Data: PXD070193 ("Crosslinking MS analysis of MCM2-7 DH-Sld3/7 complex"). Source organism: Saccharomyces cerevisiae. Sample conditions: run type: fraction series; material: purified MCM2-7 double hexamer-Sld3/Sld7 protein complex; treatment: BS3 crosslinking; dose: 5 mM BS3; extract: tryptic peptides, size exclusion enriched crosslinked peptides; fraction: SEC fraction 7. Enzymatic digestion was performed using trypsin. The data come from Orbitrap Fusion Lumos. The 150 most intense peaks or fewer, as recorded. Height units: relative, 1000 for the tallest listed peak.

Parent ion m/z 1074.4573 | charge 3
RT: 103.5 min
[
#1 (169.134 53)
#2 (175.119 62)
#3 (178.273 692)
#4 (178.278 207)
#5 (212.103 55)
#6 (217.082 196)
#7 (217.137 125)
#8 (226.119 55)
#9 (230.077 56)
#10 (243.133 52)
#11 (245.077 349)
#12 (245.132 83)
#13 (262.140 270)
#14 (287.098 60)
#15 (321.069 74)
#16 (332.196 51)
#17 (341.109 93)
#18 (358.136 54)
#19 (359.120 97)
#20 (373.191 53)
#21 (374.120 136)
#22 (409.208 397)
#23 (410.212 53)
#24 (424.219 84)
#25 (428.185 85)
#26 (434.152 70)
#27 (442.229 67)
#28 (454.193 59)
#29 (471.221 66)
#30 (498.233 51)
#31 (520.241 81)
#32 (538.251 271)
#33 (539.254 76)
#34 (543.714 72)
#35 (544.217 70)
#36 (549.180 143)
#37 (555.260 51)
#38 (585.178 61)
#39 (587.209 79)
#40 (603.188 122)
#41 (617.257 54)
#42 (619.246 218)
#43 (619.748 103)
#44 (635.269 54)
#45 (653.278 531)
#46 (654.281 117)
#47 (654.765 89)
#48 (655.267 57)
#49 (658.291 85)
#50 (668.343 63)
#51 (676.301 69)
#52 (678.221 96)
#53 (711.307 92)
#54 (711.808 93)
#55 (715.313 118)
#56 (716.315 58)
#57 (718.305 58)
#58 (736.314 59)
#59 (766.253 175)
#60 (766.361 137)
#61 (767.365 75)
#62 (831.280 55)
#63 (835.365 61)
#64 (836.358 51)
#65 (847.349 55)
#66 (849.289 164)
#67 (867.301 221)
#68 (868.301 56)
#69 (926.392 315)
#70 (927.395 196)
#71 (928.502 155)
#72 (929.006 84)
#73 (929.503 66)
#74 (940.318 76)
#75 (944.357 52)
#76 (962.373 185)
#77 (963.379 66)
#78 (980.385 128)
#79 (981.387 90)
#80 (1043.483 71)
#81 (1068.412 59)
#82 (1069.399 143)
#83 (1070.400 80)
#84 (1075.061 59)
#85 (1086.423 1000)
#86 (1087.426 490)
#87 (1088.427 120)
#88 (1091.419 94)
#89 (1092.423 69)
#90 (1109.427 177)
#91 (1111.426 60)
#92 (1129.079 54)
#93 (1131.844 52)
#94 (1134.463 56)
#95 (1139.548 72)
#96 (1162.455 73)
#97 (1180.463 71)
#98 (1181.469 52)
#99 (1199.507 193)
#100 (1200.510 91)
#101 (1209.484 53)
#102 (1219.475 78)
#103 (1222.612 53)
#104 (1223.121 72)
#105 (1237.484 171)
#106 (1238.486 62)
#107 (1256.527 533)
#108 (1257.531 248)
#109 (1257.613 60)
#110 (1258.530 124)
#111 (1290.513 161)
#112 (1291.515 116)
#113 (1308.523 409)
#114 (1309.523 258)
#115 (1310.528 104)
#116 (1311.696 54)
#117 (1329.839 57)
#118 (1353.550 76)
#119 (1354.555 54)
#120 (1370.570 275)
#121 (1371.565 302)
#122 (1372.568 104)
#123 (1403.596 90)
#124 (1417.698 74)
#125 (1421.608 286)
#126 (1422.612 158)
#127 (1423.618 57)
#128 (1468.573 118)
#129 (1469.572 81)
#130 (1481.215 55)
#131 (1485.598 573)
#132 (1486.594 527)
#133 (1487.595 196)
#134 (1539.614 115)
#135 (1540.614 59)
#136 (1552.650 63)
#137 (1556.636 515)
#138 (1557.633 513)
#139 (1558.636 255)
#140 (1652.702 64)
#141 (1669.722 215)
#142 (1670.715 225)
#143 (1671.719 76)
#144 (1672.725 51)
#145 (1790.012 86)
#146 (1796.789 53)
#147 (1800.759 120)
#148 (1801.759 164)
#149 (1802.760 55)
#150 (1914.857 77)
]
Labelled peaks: y2 at 262.140; y3 at 409.208; y4 at 538.251; y5 at 653.278; y6 at 766.361; y7 at 926.392; y8 at 1086.423; y8^2 at 543.714; y9 at 1199.507; y10 at 1256.527; y11 at 1370.570; y12 at 1485.598; y13 at 1556.636; y14 at 1669.722; y14^2 at 835.365; y15 at 1800.759; b2 at 245.077; b3 at 374.120; b6 at 603.188; b7 at 766.253; b8 at 867.301; b9 at 980.385; b10 at 1109.427; b11 at 1180.463; b12 at 1237.484; b13 at 1308.523; b14 at 1421.608; b15 at 1552.650; y4-H2O at 520.241; y5-H2O at 635.269; y8-H2O at 1068.412; y8-NH3 at 1069.399; y11-NH3 at 1353.550; y12-NH3 at 1468.573; y13-NH3 at 1539.614; y14-NH3 at 1652.702; b6-H2O at 585.178; b8-H2O at 849.289; b9-H2O at 962.373; b10-H2O at 1091.419; b11-H2O at 1162.455; b12-H2O at 1219.475; b13-H2O at 1290.513; b14-H2O at 1403.596; a2 at 217.082; a12 at 1209.484; LM-CO internal at 217.137; DN internal at 230.077; IE internal at 243.133; LM internal at 245.132; DNG internal at 287.098; C[Carbamidomethyl]C[Carbamidomethyl] internal at 321.069; ADNG internal at 358.136; EGGD internal at 359.120; GALM internal at 373.191; IC[Carbamidomethyl]C[Carbamidomethyl] internal at 434.152; C[Carbamidomethyl]C[Carbamidomethyl]ID internal at 549.180; y3+i at 410.212; y4+i at 539.254; y8^2+i at 544.217; y5+i at 654.281; y6+i at 767.365; b8+i at 868.301; y7+i at 927.395; b9-H2O+i at 963.379; b9+i at 981.387; y8-NH3+i at 1070.400; y8+i at 1087.426; y8+2i at 1088.427; b10-H2O+i at 1092.423; b11+i at 1181.469; y9+i at 1200.510; b12+i at 1238.486; y10+i at 1257.531; y10+2i at 1258.530; b13-H2O+i at 1291.515; b13+i at 1309.523; b13+2i at 1310.528; y11-NH3+i at 1354.555; y11+i at 1371.565; y11+2i at 1372.568; b14+i at 1422.612; b14+2i at 1423.618; y12-NH3+i at 1469.572; y12+i at 1486.594; y12+2i at 1487.595; y13-NH3+i at 1540.614; y13+i at 1557.633; y13+2i at 1558.636; y14+i at 1670.715; y14+2i at 1671.719; y14+3i at 1672.725; y15+i at 1801.759; y15+2i at 1802.760
Rank 1: DEEGGDYTIEAGALMLADNGIC[Carbamidomethyl]C[Carbamidomethyl]IDEFDK
Confidence: 0.99
Matched intensity: 77% | Cleavages seen: 24 of 28 | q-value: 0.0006 | Protein: DNA replication licensing factor MCM6 (MCM6, P53091) | Residues: 615-643 | Species: Saccharomyces cerevisiae | Order not shown by the fragments: D1-E2, G4-D6, D28-K29